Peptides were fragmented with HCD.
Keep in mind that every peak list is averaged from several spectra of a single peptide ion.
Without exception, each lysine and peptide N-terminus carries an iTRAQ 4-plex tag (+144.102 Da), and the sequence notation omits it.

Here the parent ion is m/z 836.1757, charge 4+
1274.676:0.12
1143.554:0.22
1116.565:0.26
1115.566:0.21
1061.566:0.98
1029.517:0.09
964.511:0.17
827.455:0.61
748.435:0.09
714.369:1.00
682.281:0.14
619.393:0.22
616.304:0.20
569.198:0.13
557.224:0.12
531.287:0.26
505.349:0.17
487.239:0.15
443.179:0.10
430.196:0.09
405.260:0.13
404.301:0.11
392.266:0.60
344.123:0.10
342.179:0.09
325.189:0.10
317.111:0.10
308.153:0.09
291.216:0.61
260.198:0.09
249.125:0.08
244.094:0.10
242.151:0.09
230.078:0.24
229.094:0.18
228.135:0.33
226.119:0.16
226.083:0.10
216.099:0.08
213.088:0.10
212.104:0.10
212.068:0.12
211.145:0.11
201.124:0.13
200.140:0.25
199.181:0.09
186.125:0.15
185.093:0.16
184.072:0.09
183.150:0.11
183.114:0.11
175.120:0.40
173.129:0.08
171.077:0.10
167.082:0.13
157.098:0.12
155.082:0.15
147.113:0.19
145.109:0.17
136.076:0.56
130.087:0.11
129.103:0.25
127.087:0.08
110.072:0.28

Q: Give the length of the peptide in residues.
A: Its length is 27 residues.

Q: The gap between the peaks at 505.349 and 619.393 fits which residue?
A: The spacing comes out at 114.044. That corresponds to asparagine (N), residue mass 114.043.

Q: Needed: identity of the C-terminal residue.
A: K, that is, lysine.

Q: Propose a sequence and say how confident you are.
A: NNNQVISDNIQNDNNIINVPSEENITK
Chance of being right: 0.99

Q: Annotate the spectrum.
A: intact tag = 145.109; internal-PS-CO = 157.098; internal-PS-H2O = 167.082; internal-IS-CO = 173.129; internal-IS-H2O = 183.114; internal-PS = 185.093; internal-QV-CO = 200.140; internal-IS = 201.124; internal-EN-CO = 216.099; internal-EN-H2O = 226.083; internal-QV = 228.135; internal-NN = 229.094; internal-DN = 230.078; internal-IQ = 242.151; internal-EN = 244.094; y1+ = 291.216; internal-SDN = 317.111; internal-NQV = 342.179; internal-NDN = 344.123; y2+ = 392.266; internal-ISDN = 430.196; internal-PSEE = 443.179; b3+ = 487.239; y3+ = 505.349; y8++ = 531.287; internal-PSEEN = 557.224; y4+ = 619.393; b5+ = 714.369; y5+ = 748.435; b6+ = 827.455; y7+ = 964.511; b8+ = 1029.517; y8+ = 1061.566; a9+ = 1115.566; a9+ M+1 = 1116.565; b9+ = 1143.554; y10+ = 1274.676

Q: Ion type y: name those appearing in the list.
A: y1, y2, y3, y4, y5, y7, y8 and y10.

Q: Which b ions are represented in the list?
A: b3, b5, b6, b8 and b9.

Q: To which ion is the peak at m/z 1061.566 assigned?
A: m/z 1061.566 is y8+: the last 8 residues (PSEENITK), charge 1+.